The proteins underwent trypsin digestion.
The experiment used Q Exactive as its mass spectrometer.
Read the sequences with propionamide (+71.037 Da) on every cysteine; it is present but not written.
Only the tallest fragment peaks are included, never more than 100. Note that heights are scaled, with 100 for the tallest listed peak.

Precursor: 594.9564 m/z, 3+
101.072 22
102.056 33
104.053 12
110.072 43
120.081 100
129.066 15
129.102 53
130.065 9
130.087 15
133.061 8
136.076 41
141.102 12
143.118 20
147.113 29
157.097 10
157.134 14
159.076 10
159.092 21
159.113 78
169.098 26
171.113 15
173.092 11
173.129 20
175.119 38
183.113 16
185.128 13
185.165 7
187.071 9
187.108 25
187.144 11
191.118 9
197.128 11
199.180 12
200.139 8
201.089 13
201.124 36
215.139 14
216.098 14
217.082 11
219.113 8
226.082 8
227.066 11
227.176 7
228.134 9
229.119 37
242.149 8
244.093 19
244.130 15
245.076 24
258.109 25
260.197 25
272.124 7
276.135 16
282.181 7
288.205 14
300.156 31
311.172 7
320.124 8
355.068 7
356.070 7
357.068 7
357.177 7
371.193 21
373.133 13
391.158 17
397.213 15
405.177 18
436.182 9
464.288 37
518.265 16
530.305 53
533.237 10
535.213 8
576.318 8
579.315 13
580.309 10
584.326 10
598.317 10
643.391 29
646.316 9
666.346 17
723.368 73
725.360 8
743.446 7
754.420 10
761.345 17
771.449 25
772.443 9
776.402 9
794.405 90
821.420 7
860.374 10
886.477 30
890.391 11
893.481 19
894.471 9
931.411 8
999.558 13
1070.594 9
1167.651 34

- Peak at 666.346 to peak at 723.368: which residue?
  That is a gap of 57.022, so it matches glycine (G) (residue mass 57.021).

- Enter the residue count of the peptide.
  17 residues in total.

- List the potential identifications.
  IDAAFQDEVAGSDGFLK
How sure: confident

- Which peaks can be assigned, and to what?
  147.113 is y1 +K, 260.197 is y2 +L, 464.288 is y4 +GF, 579.315 is y5 +D, 666.346 is y6 +S, 723.368 is y7 +G, 794.405 is y8 +A, 893.481 is y9 +V, 229.119 is b2 +ID, 300.156 is b3 +A, 371.193 is b4 +A, 518.265 is b5 +F, 646.316 is b6 +Q, 761.345 is b7 +D, 890.391 is b8 +E, 129.102 is y1-H2O, 130.087 is y1-NH3, 776.402 is y8-H2O, 201.124 is a2, 216.098 is internal-AGS, 228.134 is internal-VAG, 258.109 is internal-DAA, 320.124 is internal-DGF, 357.177 is internal-EVAG, 373.133 is internal-QDE, 405.177 is internal-DAAF, 101.072 is imm Q, 102.056 is imm E, 120.081 is imm F

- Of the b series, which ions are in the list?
  b2, b3, b4, b5, b6, b7 and b8.

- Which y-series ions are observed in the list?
  y1, y2, y4, y5, y6, y7, y8 and y9.

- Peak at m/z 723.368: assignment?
  The ion observed at m/z 723.368 is y7. It represents the last 7 residues (GSDGFLK), charge 1+.